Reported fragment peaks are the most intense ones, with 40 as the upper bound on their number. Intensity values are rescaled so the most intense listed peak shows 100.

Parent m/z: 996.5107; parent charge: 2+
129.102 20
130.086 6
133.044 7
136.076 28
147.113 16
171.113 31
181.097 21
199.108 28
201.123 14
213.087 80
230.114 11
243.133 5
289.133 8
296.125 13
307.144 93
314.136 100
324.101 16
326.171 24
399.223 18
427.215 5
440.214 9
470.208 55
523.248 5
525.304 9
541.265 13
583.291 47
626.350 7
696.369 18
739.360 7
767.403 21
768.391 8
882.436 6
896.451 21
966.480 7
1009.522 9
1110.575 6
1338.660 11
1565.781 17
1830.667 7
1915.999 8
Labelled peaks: 147.113 (y1); 307.144 (y2); 470.208 (y3); 583.291 (y4); 696.369 (y5); 767.403 (y6); 896.451 (y7); 1009.522 (y8); 1110.575 (y9); 1338.660 (y11); 1565.781 (y14); 199.108 (b2); 314.136 (b3); 427.215 (b4); 541.265 (b6); 768.391 (b8); 882.436 (b9); 129.102 (y1-H2O); 130.086 (y1-NH3); 289.133 (y2-H2O); 181.097 (b2-H2O); 296.125 (b3-H2O); 523.248 (b6-H2O); 171.113 (a2); 399.223 (a4); 213.087 (int. PD); 243.133 (int. IE); 324.101 (int. YC[Carbamidomethyl]); 326.171 (int. PDL); 440.214 (int. PDLGG); 133.044 (C(cam) immonium); 136.076 (Y immonium)
Proposed sequence: TPDLGGINNTIEAILYC[Carbamidomethyl]K
Probability correct: 0.99
Modified residues: carbamidomethylation on C17
Molecular formula: C87H142N22O29S
Calculated mass: 1991.0034 Da
Explained intensity: 92%
Backbone bonds with an ion: 15 of 17
Residues whose order the peaks leave open: T1-P2

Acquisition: Experimental condition: organism: Treponema pedis; material: cell pellet. Proteolysis: trypsin. Run on Q Exactive.